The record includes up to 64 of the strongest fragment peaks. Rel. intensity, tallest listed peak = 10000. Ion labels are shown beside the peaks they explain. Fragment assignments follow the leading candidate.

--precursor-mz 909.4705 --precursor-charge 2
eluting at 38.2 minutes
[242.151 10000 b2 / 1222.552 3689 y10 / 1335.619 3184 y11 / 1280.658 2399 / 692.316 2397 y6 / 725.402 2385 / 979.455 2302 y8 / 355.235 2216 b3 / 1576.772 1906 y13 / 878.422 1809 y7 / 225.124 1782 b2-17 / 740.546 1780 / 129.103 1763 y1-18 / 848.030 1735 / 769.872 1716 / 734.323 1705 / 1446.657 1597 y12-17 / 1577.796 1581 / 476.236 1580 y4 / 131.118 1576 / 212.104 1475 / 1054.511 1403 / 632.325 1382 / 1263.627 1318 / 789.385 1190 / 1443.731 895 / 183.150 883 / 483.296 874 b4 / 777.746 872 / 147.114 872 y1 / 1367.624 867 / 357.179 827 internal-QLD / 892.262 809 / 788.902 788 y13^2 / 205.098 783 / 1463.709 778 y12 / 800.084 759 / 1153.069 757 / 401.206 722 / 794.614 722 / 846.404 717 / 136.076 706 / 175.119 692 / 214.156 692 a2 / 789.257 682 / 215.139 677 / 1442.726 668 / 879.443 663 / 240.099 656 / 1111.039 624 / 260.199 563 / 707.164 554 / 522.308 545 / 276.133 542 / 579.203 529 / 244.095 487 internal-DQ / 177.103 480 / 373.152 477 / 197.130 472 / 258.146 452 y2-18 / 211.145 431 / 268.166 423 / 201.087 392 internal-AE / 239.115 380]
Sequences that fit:
#1 LQLQLDQTK(cm)TDAEEK, 75%
Neutral mass: 1816.926 Da

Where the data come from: This sample is of Dictyostelium discoideum origin. Proteolysis was carried out with trypsin. Mass spectrometer Q Exactive, fragmentation HCD.